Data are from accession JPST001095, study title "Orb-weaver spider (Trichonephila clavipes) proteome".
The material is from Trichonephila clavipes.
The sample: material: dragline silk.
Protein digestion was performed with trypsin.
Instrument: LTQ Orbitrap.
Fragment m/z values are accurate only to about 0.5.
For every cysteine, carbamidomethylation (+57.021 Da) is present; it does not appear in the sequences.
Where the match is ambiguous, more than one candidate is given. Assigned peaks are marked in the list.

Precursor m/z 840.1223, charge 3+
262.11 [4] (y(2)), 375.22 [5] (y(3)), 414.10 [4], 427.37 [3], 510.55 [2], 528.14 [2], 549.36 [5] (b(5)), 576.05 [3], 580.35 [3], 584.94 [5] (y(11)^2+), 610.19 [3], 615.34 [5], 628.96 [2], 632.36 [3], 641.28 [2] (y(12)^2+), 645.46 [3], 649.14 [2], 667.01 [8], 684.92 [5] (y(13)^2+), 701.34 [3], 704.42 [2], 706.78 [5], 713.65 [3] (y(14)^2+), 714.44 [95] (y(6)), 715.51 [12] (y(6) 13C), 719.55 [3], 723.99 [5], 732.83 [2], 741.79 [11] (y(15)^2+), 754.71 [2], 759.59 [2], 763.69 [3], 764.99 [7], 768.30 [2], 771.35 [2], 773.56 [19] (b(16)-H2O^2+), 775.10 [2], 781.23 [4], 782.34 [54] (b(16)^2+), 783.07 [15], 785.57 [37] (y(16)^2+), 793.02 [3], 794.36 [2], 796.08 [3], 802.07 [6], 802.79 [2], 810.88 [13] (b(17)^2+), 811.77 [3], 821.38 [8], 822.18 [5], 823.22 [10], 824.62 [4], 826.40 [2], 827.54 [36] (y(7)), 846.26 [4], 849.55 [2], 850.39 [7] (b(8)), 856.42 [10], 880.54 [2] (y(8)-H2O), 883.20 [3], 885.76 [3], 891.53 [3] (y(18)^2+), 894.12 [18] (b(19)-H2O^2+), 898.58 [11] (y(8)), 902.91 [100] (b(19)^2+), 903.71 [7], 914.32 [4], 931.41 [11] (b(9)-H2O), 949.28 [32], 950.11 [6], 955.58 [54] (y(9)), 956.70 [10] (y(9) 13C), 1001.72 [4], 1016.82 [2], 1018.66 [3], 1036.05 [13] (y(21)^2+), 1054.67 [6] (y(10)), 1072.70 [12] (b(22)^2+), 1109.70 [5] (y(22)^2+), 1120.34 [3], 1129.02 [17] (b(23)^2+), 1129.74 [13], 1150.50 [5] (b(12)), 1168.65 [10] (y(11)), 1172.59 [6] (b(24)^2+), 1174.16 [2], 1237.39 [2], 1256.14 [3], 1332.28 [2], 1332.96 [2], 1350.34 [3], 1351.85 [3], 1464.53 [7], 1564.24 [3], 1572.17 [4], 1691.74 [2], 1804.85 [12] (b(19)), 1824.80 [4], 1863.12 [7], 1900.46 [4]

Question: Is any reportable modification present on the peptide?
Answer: No modification to report.

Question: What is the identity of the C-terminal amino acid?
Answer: Arginine, symbol R.

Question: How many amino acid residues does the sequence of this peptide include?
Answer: A total of 25 residues.

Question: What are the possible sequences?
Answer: VNSFTTSLVSGGSLNVGALPEIISR
Confidence in the match: very high

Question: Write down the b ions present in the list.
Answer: b5, b8, b12, b16, b17, b19, b22, b23 and b24.